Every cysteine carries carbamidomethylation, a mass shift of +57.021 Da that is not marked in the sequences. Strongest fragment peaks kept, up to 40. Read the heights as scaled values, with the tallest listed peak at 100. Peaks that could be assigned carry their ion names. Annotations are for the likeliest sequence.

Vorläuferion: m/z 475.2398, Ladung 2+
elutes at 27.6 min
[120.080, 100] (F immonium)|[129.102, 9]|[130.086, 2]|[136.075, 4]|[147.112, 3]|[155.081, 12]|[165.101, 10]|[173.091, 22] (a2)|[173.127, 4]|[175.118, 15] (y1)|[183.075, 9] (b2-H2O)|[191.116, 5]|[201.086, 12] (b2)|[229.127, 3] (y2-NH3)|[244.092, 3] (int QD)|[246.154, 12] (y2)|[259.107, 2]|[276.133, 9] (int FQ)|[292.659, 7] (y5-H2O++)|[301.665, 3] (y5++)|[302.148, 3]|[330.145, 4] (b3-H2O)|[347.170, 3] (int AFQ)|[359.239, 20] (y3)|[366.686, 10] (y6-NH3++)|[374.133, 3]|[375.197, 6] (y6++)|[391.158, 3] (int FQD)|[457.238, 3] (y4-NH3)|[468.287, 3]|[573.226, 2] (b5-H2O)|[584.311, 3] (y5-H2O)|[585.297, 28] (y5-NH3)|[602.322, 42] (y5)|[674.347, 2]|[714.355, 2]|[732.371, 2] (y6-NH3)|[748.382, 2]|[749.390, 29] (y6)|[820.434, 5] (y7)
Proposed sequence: EAFQDLAR - 0.99
PTMs: none; Chemical formula: C41H64N12O14; Precursor error: -1.5 ppm; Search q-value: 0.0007; From protein: glutamate synthase (NADH) (CELE_W07E11.1, K8F7V7); Protein positions: 116-123; Taxon: Caenorhabditis elegans; Neutral mass: 948.465 Da

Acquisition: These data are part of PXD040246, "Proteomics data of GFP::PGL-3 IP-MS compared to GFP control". Organism: Caenorhabditis elegans. Sample details: material: embryos; treatment: heat stress (26 °C); extract: GFP-Trap immunoprecipitation. The peptides come from proteins digested with trypsin. Acquisition details: instrument Orbitrap Exploris 480, fragmentation HCD.